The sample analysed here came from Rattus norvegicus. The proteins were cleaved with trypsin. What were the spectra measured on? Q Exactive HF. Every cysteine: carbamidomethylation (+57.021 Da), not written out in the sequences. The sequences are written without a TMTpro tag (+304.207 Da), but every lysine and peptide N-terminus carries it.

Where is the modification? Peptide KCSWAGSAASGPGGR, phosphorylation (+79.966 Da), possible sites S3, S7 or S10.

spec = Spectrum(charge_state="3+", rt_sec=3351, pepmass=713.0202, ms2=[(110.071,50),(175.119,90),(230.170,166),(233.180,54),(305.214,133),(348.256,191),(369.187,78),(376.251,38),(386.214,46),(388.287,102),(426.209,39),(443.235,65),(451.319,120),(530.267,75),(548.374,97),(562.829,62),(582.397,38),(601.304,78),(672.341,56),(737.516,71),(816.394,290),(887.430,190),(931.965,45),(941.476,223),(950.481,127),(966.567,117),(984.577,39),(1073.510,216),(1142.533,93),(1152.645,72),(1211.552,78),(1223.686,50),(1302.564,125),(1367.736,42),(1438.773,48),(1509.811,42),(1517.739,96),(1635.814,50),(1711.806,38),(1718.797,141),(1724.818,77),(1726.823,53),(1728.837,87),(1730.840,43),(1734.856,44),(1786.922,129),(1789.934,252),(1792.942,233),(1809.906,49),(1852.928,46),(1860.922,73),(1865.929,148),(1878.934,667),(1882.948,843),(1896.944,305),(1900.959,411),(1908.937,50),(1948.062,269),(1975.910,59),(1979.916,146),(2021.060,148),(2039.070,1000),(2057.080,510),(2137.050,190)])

There is a fit between y10+ at 816.394, y11+ at 887.430 and y12+ at 1073.510 and S3, and none between y10+ at 816.394, y11+ at 887.430 and y12+ at 1073.510 and S7. Modification at S3 explains y10+ at 816.394, y11+ at 887.430 and y12+ at 1073.510; modification at S10 does not. The peptide is KCS[Phospho]WAGSAASGPGGR; the site is S3.

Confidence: almost certain, 99%
Fragment assignments: 175.12 = y1+, 386.21 = y4+, 443.24 = y5+, 530.27 = y6+, 601.30 = y7+, 672.34 = y8+, 816.39 = y10+, 887.43 = y11+, 1073.51 = y12+, 737.52 = b1+, 369.19 = y4-NH3+, 426.21 = y5-NH3+, 1142.53 = y13-H3PO4+, 1302.56 = y14-H3PO4+, 966.57 = b3-H3PO4+, 1152.65 = b4-H3PO4+, 1223.69 = b5-H3PO4+, 1367.74 = b7-H3PO4+, 1438.77 = b8-H3PO4+, 1509.81 = b9-H3PO4+, 2137.05 = prec+, 305.21 = tag ion